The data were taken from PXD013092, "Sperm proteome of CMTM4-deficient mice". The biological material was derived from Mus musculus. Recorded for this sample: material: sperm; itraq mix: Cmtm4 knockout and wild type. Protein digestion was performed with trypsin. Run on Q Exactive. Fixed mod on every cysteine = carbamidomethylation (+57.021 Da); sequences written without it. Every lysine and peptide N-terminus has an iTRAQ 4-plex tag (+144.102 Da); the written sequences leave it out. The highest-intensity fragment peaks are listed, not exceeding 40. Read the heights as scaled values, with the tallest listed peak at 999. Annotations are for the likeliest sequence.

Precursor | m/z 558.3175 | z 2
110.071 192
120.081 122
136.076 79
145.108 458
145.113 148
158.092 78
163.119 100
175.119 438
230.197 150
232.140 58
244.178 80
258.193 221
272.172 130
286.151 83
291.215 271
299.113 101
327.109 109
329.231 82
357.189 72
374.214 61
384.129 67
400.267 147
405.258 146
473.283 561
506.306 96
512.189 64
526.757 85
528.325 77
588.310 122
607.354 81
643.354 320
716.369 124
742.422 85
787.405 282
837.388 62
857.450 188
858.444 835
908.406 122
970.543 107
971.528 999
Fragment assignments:
175.12: y(1) +R
374.21: y(3) +AQ
473.28: y(4) +V
588.31: y(5) +D
716.37: y(6) +Q
787.41: y(7) +A
858.44: y(8) +A
258.19: b(1) +L
329.23: b(2) +A
400.27: b(3) +A
528.33: b(4) +Q
643.35: b(5) +D
742.42: b(6) +V
158.09: y(1)-NH3
286.15: y(2)-NH3
357.19: y(3)-NH3
230.20: a(1)
145.11: cleaved tag
Proposed peptide: LAAQDVAQR, probability 0.99
Modifications: only the fixed ones | Elemental formula: C44[13C]3H82N15[15N]O15 | Monoisotopic mass: 1114.6217 Da | Bond coverage: 7 of 8 | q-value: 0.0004 | From protein: Small ribosomal subunit protein uS11 (Rps14, P62264) | Location: 76-84 | Measured neutral mass: 1114.620 Da | Specificity: one end was not made by the enzyme | Order not shown by the fragments: A7-Q8